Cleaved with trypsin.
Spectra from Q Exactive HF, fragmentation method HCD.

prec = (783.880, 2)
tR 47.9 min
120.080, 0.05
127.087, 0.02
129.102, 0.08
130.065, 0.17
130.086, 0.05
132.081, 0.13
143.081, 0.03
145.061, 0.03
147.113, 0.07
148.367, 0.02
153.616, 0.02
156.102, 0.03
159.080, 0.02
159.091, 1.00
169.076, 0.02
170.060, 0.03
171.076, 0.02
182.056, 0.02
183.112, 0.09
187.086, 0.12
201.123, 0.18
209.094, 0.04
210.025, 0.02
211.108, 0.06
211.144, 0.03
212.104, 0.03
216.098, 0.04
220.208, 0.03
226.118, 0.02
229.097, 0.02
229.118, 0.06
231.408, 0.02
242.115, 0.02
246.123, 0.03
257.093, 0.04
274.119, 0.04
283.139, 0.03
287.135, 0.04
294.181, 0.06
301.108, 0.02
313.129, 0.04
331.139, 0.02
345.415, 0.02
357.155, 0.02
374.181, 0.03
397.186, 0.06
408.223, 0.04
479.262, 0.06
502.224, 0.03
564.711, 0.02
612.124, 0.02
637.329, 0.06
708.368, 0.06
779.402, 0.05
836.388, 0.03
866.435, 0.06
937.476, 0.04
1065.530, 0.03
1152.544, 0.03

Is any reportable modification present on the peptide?
No modifications to list.

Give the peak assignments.
159.091 Imm-W, 201.123 a2, 129.102 y1-H2O, 147.113 y1, 229.118 b2, 708.368 y7, 479.262 y4, 637.329 y6, 866.435 y9, 397.186 b3-H2O, 294.181 y2, 211.108 b2-H2O, 130.086 y1-NH3, 120.080 Imm-F, 779.402 y8, 408.223 y3, 937.476 y10, 216.098 internal SGA, 274.119 internal WS, 287.135 internal TAN, 313.129 internal WSG-H2O, 145.061 internal SG, 246.123 internal WS-CO, 143.081 internal AA, 502.224 b4, 1065.530 y12, 331.139 internal WSG

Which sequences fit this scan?
1. EVWSGAASAAGTANFK (prob. 0.99)